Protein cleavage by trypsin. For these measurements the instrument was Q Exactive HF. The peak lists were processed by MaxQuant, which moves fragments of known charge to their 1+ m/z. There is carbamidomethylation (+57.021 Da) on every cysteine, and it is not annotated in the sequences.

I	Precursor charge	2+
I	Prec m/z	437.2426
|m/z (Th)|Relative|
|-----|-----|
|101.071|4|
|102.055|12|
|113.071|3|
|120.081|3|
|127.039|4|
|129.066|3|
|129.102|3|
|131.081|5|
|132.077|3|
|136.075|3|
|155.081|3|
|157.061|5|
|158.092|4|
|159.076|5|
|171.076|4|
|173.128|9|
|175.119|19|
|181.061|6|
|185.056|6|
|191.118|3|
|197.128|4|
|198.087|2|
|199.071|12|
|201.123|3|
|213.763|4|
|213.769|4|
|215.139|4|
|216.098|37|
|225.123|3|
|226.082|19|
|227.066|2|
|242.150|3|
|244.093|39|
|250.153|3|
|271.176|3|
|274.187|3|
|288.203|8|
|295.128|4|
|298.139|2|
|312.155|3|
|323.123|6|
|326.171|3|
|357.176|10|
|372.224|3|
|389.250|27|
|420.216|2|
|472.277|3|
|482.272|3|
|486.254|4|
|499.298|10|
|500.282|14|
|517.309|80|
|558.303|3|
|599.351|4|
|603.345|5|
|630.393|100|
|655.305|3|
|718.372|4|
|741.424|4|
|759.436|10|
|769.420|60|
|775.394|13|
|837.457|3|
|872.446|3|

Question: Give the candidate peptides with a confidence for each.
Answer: NEIQTLR (prob. 99%)

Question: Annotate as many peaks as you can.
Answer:
ion	m/z
imm(Q)	101.07
imm(E)	102.06
y1-NH3	158.09
y1	175.12
int TL-H2O	197.13
int TL	215.14
a2	216.10
b2-H2O	226.08
b2-NH3	227.07
int IQ	242.15
b2	244.09
y4-H2O 2+	250.15
y2-NH3	271.18
y2	288.20
b3	357.18
y3-NH3	372.22
y3	389.25
y4-H2O	499.30
y4-NH3	500.28
y4	517.31
y5	630.39
y6-H2O	741.42
y6	759.44

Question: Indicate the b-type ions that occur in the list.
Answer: b2 and b3.